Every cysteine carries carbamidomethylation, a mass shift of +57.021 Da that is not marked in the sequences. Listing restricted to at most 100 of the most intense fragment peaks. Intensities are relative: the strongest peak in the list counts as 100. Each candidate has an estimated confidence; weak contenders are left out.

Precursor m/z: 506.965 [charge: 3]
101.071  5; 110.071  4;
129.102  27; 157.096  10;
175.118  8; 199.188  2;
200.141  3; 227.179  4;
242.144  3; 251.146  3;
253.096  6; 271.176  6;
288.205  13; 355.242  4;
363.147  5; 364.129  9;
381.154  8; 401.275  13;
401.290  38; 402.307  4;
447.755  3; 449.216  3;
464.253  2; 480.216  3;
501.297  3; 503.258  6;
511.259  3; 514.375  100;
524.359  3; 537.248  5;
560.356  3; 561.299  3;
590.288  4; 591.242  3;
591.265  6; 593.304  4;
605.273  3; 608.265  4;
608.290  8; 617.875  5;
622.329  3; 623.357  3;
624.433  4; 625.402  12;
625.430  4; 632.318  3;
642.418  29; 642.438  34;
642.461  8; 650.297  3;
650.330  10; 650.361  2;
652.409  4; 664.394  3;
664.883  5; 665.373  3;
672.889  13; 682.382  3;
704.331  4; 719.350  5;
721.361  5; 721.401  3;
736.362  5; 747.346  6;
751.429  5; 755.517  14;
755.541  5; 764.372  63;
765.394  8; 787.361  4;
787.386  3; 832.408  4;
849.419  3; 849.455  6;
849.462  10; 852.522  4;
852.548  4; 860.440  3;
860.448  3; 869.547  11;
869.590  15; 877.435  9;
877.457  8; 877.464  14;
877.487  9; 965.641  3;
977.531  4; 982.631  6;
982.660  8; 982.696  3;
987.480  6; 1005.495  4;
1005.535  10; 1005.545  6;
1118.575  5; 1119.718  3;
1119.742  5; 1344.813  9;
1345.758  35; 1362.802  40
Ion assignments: 101.071 immonium Q, 110.071 immonium H, 129.102 a2, 157.096 b2, 175.118 y1, 227.179 internal-LL, 253.096 internal-DH, 271.176 y2-NH3, 288.205 y2, 381.154 internal-QDH, 401.290 y3, 501.297 prec-NH3+++, 503.258 b9++, 514.375 y4, 537.248 b5, 560.356 y9++, 617.875 y10++, 622.329 a6, 625.402 y5-NH3, 632.318 b6-H2O, 642.438 y5, 650.330 b6, 672.889 b12++, 747.346 b7-NH3, 755.517 y6, 764.372 b7, 849.462 a8, 852.522 y7-NH3, 860.440 b8-NH3, 869.547 y7, 877.457 b8, 982.631 y8, 1005.495 b9, 1118.575 b10, 1119.718 y9, 1345.758 y11-NH3, 1362.802 y11
Best hit: GVQDHLNIQLLIR
Reliability: 99%
Modified residues: none
Molecular formula: C67H115N21O19
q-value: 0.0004
Protein: 2-oxoglutarate dehydrogenase, mitochondrial (A0A0K0E926)
Position in protein: 127-139
Taxon: Strongyloides stercoralis
Precursor neutral mass: 1517.873 Da

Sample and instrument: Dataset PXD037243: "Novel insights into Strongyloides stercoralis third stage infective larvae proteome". The sample material stems from Strongyloides stercoralis. The study characterises the proteome of Strongyloides stercoralis infective third-stage larvae (iL3) cultured from the stool of an infected person. Identified proteins were annotated by GO and InterPro terms and screened for low homology and predicted B-cell epitopes to propose serodiagnostic candidates. There is no comparison between conditions. Digestion: trypsin. What were the spectra measured on? TripleTOF 5600.